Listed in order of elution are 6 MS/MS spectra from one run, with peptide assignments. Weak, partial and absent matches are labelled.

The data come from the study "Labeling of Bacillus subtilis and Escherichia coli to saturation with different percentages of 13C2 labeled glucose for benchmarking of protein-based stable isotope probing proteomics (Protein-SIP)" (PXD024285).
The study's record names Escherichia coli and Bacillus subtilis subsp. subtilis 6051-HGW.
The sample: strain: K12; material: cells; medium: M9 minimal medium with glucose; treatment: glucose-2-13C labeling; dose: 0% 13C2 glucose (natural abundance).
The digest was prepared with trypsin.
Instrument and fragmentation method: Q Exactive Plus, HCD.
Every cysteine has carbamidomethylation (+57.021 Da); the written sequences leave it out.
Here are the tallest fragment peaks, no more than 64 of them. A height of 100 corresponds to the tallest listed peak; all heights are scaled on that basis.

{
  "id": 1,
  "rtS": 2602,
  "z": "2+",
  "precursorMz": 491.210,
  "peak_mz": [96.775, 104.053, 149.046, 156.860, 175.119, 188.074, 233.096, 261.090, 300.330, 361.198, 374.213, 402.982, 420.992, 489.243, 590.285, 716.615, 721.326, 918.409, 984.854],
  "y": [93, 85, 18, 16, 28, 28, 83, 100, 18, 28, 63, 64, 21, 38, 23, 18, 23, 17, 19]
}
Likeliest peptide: MEMTN[Deamidated]AQR (99%)
PTMs: deamidation on N5; Cleavages seen: 5 of 7
Peak assignments: 175.119 = y1, 374.213 = y3, 489.243 = y4, 590.285 = y5, 721.326 = y6, 261.090 = b2, 233.096 = a2, 104.053 = immonium M

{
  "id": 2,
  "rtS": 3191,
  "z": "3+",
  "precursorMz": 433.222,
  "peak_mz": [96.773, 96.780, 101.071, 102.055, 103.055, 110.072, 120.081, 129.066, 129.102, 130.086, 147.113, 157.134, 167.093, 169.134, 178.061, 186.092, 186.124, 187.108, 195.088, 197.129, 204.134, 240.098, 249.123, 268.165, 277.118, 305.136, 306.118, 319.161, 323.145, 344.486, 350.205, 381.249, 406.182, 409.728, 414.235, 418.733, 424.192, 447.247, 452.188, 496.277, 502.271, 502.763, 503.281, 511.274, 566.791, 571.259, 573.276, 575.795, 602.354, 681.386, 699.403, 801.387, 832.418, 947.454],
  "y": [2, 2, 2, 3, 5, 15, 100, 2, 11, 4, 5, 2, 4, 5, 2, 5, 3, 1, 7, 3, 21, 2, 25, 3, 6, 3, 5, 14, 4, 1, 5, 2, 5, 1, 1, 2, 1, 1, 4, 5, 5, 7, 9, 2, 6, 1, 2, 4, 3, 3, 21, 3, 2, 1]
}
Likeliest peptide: FEQGHPVALN[Deamidated]GK (99%)
PTMs: deamidation on N10; Cleavages seen: 10 of 11
Peak assignments: 147.113 = y1, 204.134 = y2, 319.161 = y3, 503.281 = y5, 602.354 = y6, 699.403 = y7, 350.205 = y7++, 418.733 = y8++, 447.247 = y9++, 511.274 = y10++, 575.795 = y11++, 277.118 = b2, 129.102 = y1-H2O, 130.086 = y1-NH3, 186.124 = y2-H2O, 187.108 = y2-NH3, 414.235 = y4-H2O, 502.763 = y10-NH3++, 566.791 = y11-H2O++, 249.123 = a2, 167.093 = int GH-CO, 169.134 = int PV-CO, 195.088 = int GH, 197.129 = int PV, 268.165 = int PVA, 323.145 = int QGH, 381.249 = int PVAL, 452.188 = int EQGH, 496.277 = int PVALN[Deamidated], 101.071 = immonium Q, 102.055 = immonium E, 110.072 = immonium H, 120.081 = immonium F

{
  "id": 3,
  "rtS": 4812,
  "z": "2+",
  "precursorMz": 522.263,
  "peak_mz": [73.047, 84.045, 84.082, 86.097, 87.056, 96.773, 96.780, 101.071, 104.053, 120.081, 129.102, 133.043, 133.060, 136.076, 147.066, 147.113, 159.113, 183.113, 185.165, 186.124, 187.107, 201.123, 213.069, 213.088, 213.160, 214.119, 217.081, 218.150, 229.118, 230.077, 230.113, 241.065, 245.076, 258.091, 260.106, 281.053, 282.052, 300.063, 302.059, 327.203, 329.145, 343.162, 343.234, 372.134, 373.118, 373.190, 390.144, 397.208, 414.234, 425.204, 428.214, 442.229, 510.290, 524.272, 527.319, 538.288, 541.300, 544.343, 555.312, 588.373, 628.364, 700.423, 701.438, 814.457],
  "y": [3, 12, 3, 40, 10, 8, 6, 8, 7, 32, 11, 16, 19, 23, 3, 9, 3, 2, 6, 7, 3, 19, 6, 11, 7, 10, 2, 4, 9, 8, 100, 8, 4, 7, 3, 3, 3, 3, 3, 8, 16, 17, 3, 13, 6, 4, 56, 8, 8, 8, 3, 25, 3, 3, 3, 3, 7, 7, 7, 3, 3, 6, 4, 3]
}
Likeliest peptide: IDNVLVCPN (99%)
PTMs: only the fixed ones; Cleavages seen: 7 of 8
Peak assignments: 133.060 = y1, 230.113 = y2, 390.144 = y3, 229.118 = b2, 343.162 = b3, 442.229 = b4, 555.312 = b5, 213.088 = y2-NH3, 372.134 = y3-H2O, 373.118 = y3-NH3, 425.204 = b4-NH3, 538.288 = b5-NH3, 201.123 = a2, 414.234 = a4, 527.319 = a5, 185.165 = int VL-CO, 186.124 = int NV-CO, 213.160 = int VL, 214.119 = int NV, 230.077 = int DN, 258.091 = int CP, 260.106 = int VC, 327.203 = int NVL, 329.145 = int DNV, 373.190 = int LVC, 86.097 = immonium L/I, 87.056 = immonium N, 133.043 = immonium C(cam)

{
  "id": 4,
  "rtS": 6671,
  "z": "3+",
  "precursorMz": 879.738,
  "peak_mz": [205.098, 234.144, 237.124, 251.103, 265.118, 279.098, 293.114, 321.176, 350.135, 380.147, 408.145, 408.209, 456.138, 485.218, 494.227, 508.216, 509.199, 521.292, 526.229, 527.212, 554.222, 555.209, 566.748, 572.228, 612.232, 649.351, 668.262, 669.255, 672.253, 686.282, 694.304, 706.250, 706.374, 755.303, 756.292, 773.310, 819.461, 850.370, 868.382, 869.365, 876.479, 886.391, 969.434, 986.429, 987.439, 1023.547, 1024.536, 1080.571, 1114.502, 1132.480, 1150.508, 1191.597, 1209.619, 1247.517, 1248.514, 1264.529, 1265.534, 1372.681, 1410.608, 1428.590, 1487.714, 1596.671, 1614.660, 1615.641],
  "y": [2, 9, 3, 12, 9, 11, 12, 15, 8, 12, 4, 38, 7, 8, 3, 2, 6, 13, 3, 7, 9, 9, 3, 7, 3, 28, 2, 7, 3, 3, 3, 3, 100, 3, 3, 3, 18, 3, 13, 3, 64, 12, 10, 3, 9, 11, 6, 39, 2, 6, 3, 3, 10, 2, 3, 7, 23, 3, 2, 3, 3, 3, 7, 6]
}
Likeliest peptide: QN[Deamidated]GDGVGGSITYDYEGFGIGGAISSSK (99%)
PTMs: deamidation on N2; Cleavages seen: 18 of 26
Peak assignments: 234.144 = y2, 321.176 = y3, 408.209 = y4, 521.292 = y5, 649.351 = y7, 706.374 = y8, 819.461 = y9, 876.479 = y10, 1023.547 = y11, 1080.571 = y12, 1209.619 = y13, 1372.681 = y14, 1487.714 = y15, 572.228 = b6, 686.282 = b8, 773.310 = b9, 886.391 = b10, 987.439 = b11, 1150.508 = b12, 1265.534 = b13, 1428.590 = b14, 1614.660 = b16, 1191.597 = y13-H2O, 456.138 = b5-NH3, 554.222 = b6-H2O, 555.209 = b6-NH3, 612.232 = b7-NH3, 668.262 = b8-H2O, 669.255 = b8-NH3, 755.303 = b9-H2O, 756.292 = b9-NH3, 868.382 = b10-H2O, 869.365 = b10-NH3, 969.434 = b11-H2O, 1132.480 = b12-H2O, 1247.517 = b13-H2O, 1248.514 = b13-NH3, 1596.671 = b16-H2O, 205.098 = int GF, 237.124 = int TY-CO, 251.103 = int YD-CO, 265.118 = int TY, 279.098 = int YD, 293.114 = int YE, 350.135 = int YEG, 380.147 = int TYD

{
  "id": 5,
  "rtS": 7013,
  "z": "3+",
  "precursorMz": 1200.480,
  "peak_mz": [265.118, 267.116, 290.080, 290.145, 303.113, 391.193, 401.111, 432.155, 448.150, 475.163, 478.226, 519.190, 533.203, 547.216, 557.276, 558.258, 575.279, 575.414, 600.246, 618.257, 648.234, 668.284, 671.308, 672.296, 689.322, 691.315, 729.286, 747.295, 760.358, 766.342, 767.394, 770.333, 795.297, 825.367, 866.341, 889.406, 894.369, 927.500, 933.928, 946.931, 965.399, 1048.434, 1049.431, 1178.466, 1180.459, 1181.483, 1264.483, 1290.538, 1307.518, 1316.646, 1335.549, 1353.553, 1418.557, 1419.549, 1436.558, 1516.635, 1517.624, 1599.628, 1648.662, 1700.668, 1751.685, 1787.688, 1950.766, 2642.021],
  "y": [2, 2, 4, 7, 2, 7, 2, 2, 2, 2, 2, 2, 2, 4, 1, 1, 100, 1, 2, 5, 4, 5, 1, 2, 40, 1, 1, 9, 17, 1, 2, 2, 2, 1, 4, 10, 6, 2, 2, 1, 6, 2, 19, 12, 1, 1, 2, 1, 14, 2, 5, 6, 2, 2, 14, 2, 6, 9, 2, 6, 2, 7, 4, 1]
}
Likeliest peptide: VDTCAAEFATDTAYMYSTYEEECEANPSTDR isolated at M+2 (99%)
PTMs: only the fixed ones; Cleavages seen: 23 of 30
Peak assignments: 290.145 = y2, 391.193 = y3, 478.226 = y4, 575.279 = y5, 689.322 = y6, 760.358 = y7, 889.406 = y8, 1049.431 = y9, 1178.466 = y10, 1307.518 = y11, 1436.558 = y12, 1599.628 = y13, 1700.668 = y14, 1787.688 = y15, 1950.766 = y16, 547.216 = b5, 618.257 = b6, 747.295 = b7, 894.369 = b8, 965.399 = b9, 1181.483 = b11, 1353.553 = b13, 1516.635 = b14, 557.276 = y5-H2O, 558.258 = y5-NH3, 671.308 = y6-H2O, 672.296 = y6-NH3, 1418.557 = y12-H2O, 1419.549 = y12-NH3, 1517.624 = y26-NH3++, 600.246 = b6-H2O, 729.286 = b7-H2O, 1048.434 = b10-H2O, 1335.549 = b13-H2O, 265.118 = int TY, 290.080 = int EC, 303.113 = int CAA, 432.155 = int CAAE, 448.150 = int DTCA, 475.163 = int CEAN

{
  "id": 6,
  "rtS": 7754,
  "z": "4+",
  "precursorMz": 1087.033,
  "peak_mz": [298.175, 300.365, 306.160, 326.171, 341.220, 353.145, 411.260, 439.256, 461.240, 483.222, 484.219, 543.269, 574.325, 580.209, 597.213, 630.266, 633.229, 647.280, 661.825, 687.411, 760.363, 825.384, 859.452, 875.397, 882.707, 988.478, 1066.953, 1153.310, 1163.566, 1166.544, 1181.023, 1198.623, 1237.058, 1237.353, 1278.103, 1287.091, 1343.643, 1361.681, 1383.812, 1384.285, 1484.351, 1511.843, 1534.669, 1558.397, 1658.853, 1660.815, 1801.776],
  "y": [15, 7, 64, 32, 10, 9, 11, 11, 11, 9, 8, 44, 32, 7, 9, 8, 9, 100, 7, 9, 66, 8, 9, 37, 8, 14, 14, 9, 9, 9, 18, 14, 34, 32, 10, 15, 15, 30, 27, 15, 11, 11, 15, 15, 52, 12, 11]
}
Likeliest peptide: FSAANIWYGHGTDNPWDEAVQLVLPSLYLPLDIPEDMR isolated at M+2 (70%); alternatively FSAANIWYGHGTDNPWDEAVQ[Deamidated]LVLPSLYLPLDIPEDMR isolated at M+1 (20%)
The 1 Da shift has two readings: isotope or deamidation.
Peak assignments for the leading candidate: 306.160 = y2, 647.280 = y5, 760.363 = y6, 875.397 = y7, 988.478 = y8, 543.269 = y9++, 1198.623 = y10, 1361.681 = y11, 1658.853 = y14, 1534.669 = b14, 1066.953 = b19++, 1237.058 = b22++, 630.266 = y5-NH3, 1343.643 = y11-H2O, 1278.103 = b23-NH3++, 298.175 = int LPS, 326.171 = int PLD, 341.220 = int VQL, 411.260 = int LPSL, 439.256 = int LPLD, 461.240 = int PSLY, 574.325 = int PSLYL